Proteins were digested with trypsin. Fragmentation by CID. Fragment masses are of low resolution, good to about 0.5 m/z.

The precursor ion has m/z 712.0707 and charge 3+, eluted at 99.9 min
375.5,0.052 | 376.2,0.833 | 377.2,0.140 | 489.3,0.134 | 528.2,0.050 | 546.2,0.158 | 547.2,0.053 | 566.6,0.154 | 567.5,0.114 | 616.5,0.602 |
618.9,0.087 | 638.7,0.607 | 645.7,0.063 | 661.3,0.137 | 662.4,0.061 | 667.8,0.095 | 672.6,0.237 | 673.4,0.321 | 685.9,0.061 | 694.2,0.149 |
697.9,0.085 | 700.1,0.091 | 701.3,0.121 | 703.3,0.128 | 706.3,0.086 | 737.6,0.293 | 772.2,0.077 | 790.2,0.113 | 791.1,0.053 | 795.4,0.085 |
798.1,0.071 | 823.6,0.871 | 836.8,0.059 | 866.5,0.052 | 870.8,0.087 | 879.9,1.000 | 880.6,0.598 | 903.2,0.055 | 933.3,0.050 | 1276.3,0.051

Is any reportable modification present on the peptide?
Yes. The peptide carries the following: a TMT 6/10/11-plex tag on the N-terminus, carbamidomethylation on C3 and a TMT 6/10/11-plex tag on K15.

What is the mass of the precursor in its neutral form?
Multiplying (m/z − 1.00728) by 3 gives a neutral mass of 2133.190 Da.

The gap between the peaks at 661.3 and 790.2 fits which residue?
The observed gap, 128.9, agrees with the residue mass of glutamate (E), 129.0.

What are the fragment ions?
  376.2 y1
  377.2 y1 M+1
  489.3 y2
  546.2 y3
  547.2 y3 M+1
  566.6 b8^2
  616.5 b9^2
  661.3 y4
  662.4 y4 M+1
  673.4 b10^2
  706.3 precursor-18^3
  737.6 b11^2
  772.2 y5-18
  790.2 y5
  791.1 y5 M+1
  823.6 b13^2
  870.8 b14-18^2
  879.9 b14^2
  903.2 y6
  933.3 b6

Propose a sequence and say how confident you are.
[+229.1629]-YLC[+57.0215]PAVQAVLEDGLK[+229.1629] (confidence 0.99)

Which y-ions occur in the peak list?
y1, y2, y3, y4, y5 and y6.